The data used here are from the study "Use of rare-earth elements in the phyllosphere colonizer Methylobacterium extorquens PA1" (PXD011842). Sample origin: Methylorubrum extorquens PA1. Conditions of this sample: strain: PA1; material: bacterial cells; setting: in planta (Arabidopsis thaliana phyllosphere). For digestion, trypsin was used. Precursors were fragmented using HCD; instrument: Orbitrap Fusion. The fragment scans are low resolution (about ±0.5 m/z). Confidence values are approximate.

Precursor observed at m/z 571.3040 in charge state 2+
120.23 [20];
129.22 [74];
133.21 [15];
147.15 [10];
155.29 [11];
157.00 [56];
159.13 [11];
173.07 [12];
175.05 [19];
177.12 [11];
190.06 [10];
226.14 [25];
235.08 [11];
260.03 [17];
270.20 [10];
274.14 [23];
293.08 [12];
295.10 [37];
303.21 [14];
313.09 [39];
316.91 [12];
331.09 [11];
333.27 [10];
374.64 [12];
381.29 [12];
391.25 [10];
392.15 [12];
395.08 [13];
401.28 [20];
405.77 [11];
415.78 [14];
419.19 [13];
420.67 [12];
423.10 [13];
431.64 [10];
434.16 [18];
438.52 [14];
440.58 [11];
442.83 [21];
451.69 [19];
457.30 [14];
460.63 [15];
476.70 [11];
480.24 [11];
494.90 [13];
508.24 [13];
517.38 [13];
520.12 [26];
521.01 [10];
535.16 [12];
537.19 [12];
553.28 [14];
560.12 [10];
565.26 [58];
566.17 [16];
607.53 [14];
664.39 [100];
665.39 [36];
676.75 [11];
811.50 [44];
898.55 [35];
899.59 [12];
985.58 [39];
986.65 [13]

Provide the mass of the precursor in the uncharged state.
Applying (m/z − 1.00728) × 2 yields 1140.593 Da.

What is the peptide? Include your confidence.
#1 (carb)-LSSFGSFVVR - 90%

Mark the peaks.
y(1): 175.05
y(2): 274.14
y(4): 520.12
y(5): 607.53
y(6): 664.39
y(7): 811.50
y(8): 898.55
y(9): 985.58
b(1): 157.00
b(3): 331.09
b(5): 535.16
b(2)-H2O: 226.14
b(3)-H2O: 313.09
a(1): 129.22
a(3): 303.21
F immonium: 120.23
y(4) 13C: 521.01
y(6) 13C: 665.39
y(8) 13C: 899.59
y(9) 13C: 986.65

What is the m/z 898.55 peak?
The peak at m/z 898.55 belongs to y(8), i.e. the last 8 residues (SFGSFVVR), charge 1+.

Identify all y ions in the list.
y1, y2, y4, y5, y6, y7, y8 and y9.